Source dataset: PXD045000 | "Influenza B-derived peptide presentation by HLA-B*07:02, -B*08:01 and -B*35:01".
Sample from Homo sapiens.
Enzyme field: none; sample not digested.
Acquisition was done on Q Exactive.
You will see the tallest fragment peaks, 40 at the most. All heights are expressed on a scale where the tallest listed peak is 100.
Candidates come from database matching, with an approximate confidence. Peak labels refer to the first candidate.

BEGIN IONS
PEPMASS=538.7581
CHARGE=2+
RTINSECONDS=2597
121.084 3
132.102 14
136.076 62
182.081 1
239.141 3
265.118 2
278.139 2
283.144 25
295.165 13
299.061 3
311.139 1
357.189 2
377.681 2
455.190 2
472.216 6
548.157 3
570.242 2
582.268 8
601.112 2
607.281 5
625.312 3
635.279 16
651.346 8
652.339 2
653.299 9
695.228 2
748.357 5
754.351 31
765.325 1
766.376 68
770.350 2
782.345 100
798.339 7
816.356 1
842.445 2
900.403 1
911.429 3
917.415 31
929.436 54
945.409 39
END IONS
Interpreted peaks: 132.102 -> y1, 136.076 -> imm Y, 283.144 -> a2, 295.165 -> y2, 311.139 -> b2, 357.189 -> internal-RAE, 472.216 -> internal-DRAE, 582.268 -> b4, 625.312 -> a5, 651.346 -> y5, 653.299 -> b5, 748.357 -> y6-H2O, 754.351 -> a6, 765.325 -> b6-NH3, 766.376 -> y6, 782.345 -> b6, 911.429 -> y7-H2O, 917.415 -> a7, 929.436 -> y7, 945.409 -> b7
Matches:
  FYDRAEYL - very strong
Modifications: none
Elemental formula: C51H69N11O15
Calculated monoisotopic mass: 1075.4975 Da
Error: +3.9 ppm
Cleavages seen: 7 of 7
From protein: Helicase MOV-10 (MOV10, Q9HCE1)
Location: 111-118
Observed mass: 1075.502 Da